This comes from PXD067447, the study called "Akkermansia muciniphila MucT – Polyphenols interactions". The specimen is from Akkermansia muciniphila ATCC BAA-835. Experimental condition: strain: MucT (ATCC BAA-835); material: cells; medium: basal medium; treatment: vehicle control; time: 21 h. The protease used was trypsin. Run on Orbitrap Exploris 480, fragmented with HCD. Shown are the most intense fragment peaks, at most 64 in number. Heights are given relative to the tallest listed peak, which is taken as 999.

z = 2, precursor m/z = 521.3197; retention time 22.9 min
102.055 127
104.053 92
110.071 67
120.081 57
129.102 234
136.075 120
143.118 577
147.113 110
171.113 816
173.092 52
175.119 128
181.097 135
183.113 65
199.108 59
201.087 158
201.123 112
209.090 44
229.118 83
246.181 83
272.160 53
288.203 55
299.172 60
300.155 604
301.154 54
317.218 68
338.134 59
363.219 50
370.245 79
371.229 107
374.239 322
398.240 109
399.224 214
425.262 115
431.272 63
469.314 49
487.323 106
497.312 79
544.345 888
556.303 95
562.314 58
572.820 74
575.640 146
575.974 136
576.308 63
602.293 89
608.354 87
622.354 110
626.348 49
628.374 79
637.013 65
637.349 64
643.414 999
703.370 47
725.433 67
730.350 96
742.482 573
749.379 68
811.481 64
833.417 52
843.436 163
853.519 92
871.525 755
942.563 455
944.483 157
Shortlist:
- VAEVVGIGAVK (99%)
Modifications: none | Molecular formula: C47H84N12O14 | Share of listed intensity explained: 70% | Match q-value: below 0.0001 | From protein: Arginine--tRNA ligase (argS, B2UPU8) | Protein positions: 430-440 | Taxon: Akkermansia muciniphila | Neutral mass: 1040.625 Da | Order not fixed by the main ion series: none
Fragment annotation: 102.055 [imm. E], 129.102 [y1-H2O], 143.118 [a2], 147.113 [y1], 171.113 [b2], 173.092 [AE-CO internal], 201.087 [AE internal], 201.123 [EV-CO internal], 229.118 [EV internal], 246.181 [y2], 272.160 [a3], 299.172 [GIGA internal], 300.155 [b3], 317.218 [y3], 371.229 [a4], 374.239 [y4], 399.224 [b4], 487.323 [y5], 544.345 [y6], 643.414 [y7], 742.482 [y8], 853.519 [y9-H2O], 871.525 [y9], 942.563 [y10]